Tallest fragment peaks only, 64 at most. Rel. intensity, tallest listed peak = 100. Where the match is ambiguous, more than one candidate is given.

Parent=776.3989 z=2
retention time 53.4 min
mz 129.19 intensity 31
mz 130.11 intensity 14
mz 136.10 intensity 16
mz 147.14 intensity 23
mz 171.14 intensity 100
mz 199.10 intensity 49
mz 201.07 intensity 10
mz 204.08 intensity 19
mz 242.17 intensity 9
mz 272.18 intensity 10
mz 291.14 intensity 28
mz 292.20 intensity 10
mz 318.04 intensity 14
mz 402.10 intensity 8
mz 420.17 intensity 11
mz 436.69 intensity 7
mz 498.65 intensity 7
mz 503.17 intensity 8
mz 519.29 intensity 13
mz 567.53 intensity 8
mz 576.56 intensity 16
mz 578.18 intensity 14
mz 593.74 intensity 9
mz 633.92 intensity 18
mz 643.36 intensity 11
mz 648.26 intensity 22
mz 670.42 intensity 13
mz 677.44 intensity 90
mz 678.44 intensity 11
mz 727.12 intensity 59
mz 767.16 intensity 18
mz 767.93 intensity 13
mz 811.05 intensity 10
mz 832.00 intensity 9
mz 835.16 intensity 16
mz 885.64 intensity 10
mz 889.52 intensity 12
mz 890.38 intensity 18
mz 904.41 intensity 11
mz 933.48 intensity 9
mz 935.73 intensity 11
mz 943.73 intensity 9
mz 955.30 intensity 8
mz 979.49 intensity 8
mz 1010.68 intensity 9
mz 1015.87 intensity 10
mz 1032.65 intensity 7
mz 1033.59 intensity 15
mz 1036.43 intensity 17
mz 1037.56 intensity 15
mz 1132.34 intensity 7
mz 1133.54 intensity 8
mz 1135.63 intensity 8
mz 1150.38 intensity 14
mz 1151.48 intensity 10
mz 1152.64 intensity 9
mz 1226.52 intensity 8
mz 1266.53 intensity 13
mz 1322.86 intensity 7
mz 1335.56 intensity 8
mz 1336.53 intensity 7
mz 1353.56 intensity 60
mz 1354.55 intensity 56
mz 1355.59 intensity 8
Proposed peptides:
#1 VVSDDFLKEVESGK - 99%
PTMs: none; Share of listed intensity explained: 64%; Bonds covered: 12 of 13; Precursor neutral mass: 1550.783 Da; Residues whose order the peaks leave open: L7-K8
Fragment assignments:
| m/z | ion |
|---|---|
| 147.14 | y1 |
| 204.08 | y2 |
| 291.14 | y3 |
| 420.17 | y4 |
| 519.29 | y5 |
| 648.26 | y6 |
| 889.52 | y8 |
| 1036.43 | y9 |
| 576.56 | y10²⁺ |
| 1266.53 | y11 |
| 633.92 | y11²⁺ |
| 1353.56 | y12 |
| 677.44 | y12²⁺ |
| 727.12 | y13²⁺ |
| 199.10 | b2 |
| 904.41 | b8 |
| 1033.59 | b9 |
| 1132.34 | b10 |
| 129.19 | y1-H2O |
| 402.10 | y4-H2O |
| 1133.54 | y10-H2O |
| 1335.56 | y12-H2O |
| 171.14 | a2 |
| 767.16 | prec-H2O²⁺ |
| 1354.55 | y12 isotope |

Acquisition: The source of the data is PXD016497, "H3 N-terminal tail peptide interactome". Sample origin: Xenopus laevis. Recorded for this sample: material: egg extract; extract: biotinylated H3.3 N-terminal tail peptide pull-down, streptavidin beads. Proteolysis: trypsin. Acquisition details: instrument Orbitrap Fusion, fragmentation HCD. The fragment scans are low resolution (about ±0.5 m/z).